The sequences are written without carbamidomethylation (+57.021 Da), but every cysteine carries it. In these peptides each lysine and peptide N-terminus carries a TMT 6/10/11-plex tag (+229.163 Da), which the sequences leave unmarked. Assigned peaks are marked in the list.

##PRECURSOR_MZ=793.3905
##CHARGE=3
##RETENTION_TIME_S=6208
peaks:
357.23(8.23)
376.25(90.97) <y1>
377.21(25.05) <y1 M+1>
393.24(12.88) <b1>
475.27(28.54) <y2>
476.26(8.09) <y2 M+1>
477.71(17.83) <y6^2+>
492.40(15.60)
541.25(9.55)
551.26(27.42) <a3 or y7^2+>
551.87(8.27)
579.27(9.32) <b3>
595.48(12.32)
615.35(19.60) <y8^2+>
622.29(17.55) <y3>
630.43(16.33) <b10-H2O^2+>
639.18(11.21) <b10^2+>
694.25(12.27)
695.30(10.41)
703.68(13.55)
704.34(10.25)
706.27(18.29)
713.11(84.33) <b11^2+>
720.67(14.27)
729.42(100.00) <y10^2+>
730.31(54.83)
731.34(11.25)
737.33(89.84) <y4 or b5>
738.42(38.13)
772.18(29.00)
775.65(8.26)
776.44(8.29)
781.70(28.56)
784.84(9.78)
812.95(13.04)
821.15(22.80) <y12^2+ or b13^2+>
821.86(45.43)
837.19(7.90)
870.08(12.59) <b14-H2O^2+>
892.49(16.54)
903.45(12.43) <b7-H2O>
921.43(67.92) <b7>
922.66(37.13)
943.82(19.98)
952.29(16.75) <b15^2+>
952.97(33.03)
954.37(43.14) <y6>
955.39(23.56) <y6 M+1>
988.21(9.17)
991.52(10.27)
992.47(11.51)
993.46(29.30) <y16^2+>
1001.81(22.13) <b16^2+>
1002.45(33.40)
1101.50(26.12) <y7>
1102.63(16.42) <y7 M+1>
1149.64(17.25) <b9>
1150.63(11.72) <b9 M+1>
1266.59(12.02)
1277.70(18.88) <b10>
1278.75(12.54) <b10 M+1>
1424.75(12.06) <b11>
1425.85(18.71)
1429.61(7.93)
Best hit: YVSGTPSPMQFCGDM[+15.9949]VK, 99%
Formula: C98[13C]8H166N22[15N]2O31S3
Theoretical neutral mass: 2377.1522 Da
Precursor error: -1.1 ppm
Matched intensity: 61%
Backbone bonds with an ion: 9 of 16
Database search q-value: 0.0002

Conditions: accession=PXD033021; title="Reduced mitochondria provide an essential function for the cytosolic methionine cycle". Source species: Paratrimastix pyriformis. The sample: material: cells; tmt channels: differential centrifugation subcellular fractions (LOPIT). Digestion enzyme: trypsin. Which instrument and fragmentation? Orbitrap Fusion and CID. Fragments were measured at unit resolution, so match them within 0.5 m/z.